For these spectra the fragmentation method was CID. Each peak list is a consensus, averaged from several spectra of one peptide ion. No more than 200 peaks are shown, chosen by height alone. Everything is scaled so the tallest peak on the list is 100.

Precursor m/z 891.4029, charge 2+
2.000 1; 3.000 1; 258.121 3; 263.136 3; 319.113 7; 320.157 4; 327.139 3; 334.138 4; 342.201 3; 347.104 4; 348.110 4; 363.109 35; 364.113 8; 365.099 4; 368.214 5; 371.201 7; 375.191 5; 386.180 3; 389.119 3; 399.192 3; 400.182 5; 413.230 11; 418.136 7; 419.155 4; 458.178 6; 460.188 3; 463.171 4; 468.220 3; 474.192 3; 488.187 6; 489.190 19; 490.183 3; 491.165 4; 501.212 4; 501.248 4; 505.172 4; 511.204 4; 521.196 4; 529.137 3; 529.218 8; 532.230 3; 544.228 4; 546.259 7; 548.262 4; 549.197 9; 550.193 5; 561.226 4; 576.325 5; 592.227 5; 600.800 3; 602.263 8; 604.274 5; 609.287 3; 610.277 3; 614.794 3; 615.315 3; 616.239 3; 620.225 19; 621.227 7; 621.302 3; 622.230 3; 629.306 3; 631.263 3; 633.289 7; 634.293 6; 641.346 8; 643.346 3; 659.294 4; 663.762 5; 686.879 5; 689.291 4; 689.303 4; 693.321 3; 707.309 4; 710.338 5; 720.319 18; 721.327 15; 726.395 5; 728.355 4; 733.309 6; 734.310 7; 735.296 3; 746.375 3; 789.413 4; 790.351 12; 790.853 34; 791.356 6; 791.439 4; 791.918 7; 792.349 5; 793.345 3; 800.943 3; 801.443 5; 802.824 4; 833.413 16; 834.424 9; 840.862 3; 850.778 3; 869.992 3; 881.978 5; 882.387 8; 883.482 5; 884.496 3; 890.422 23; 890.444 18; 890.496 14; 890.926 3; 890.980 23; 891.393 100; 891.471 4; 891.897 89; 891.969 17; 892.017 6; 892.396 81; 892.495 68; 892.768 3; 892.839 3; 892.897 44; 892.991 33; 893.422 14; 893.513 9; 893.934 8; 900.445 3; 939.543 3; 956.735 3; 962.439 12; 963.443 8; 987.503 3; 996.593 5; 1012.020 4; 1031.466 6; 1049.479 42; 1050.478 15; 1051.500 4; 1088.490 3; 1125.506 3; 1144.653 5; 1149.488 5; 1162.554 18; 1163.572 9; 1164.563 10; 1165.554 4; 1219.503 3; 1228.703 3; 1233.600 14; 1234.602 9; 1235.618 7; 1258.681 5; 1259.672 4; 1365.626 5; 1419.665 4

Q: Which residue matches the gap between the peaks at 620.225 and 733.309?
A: Taking the difference yields 113.084, in agreement with leucine or isoleucine (L/I), residue mass 113.084.

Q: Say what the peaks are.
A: 399.19 y(3) +HDK, 546.26 y(4) +F, 633.29 y(5) +S, 720.32 y(6) +S, 833.41 y(7) +L, 962.44 y(8) +E, 1049.48 y(9) +S, 1162.55 y(10) +L, 1233.60 y(11) +A, 1419.67 y(12) +W, 710.34 y(12) 2+, 790.35 y(13) 2+ +C(cam), 363.11 b(3) +MAC(cam), 620.23 b(5) +WA, 733.31 b(6) +L, 1149.49 b(10), 1031.47 y(9)-H2O, 592.23 a(5), 882.39 prec-H2O 2+, 891.39 prec 2+, 371.20 internal-WAL, 489.19 internal-AC(cam)WA, 364.11 b(3) 13C, 621.23 b(5) 13C, 622.23 b(5) 13C2, 634.29 y(5) 13C, 721.33 y(6) 13C, 834.42 y(7) 13C, 891.90 prec 2+ 13C, 892.40 prec 2+ 13C2, 963.44 y(8) 13C, 1050.48 y(9) 13C, 1163.57 y(10) 13C, 1164.56 y(10) 13C2, 1165.55 y(10) 13C3, 1234.60 y(11) 13C, 1235.62 y(11) 13C2

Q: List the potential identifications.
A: MAC(cam)WALSELSSFHDK
Est. probability: 0.99
Runners-up: none close

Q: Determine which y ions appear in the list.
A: y3, y4, y5, y6, y7, y8, y9, y10, y11, y12 and y13.

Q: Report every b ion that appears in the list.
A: b3, b5, b6 and b10.